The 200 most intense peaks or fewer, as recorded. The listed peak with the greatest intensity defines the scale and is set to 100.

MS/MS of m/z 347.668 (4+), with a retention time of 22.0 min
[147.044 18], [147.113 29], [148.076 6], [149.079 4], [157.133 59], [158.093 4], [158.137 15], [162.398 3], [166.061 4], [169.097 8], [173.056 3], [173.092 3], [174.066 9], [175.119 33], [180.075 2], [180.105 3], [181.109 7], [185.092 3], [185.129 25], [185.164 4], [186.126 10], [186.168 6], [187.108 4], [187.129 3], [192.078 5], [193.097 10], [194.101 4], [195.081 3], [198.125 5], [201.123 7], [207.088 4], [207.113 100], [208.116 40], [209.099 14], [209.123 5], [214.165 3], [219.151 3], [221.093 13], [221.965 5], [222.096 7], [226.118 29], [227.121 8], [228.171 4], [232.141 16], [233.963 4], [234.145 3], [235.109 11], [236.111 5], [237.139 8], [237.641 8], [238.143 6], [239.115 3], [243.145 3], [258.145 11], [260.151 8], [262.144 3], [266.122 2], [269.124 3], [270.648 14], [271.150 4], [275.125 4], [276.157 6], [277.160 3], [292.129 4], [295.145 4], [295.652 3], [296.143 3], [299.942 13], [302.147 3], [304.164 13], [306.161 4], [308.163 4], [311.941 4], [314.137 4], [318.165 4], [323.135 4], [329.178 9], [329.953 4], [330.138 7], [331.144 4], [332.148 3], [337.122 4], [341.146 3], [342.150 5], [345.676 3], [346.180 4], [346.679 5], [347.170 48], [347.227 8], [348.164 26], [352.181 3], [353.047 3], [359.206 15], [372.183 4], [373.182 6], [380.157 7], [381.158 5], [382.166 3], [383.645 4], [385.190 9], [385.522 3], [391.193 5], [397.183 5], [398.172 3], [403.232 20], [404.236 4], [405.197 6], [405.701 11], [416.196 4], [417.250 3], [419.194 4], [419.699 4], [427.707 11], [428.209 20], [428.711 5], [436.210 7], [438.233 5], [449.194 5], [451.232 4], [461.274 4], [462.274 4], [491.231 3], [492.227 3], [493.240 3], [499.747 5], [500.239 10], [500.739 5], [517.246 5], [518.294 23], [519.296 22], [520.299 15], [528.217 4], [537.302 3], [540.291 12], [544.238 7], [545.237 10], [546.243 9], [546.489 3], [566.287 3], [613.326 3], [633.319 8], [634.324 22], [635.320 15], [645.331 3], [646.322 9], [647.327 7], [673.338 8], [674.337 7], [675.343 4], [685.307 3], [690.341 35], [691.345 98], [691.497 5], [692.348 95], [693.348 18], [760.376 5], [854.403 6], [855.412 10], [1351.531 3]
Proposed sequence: YAHQQGYHVER
Confidence: firm, 99%
Modified residues: none
Intensity explained: 17%
Bonds covered: 7 of 10
Species: Bombyx mori
Neutral mass: 1386.643 Da
Order taken from the database: Y1-A2, H3-Q5
Assigned peaks: 158.093 is y1-17; 175.119 is y1; 207.113 is a2; 235.109 is b2; 270.648 is y4(2+); 271.150 is y4(2+) 13C; 304.164 is y2; 352.181 is y5(2+); 372.183 is y6-17(2+); 385.190 is y9(3+); 385.522 is y9(3+) 13C; 403.232 is y3; 404.236 is y3 13C; 436.210 is y7-17(2+); 499.747 is y8-18(2+); 500.239 is y8-17(2+); 500.739 is y8-17(2+) 13C; 540.291 is y4; 685.307 is b6; 760.376 is y6

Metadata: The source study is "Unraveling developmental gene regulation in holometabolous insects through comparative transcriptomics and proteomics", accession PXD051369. Derived from Bombyx mori. Conditions of this sample: material: whole animal; time: egg, freshly laid (white); stage: egg. Proteolysis: trypsin. Instrument used: Orbitrap Exploris 480. Fragmentation used: HCD.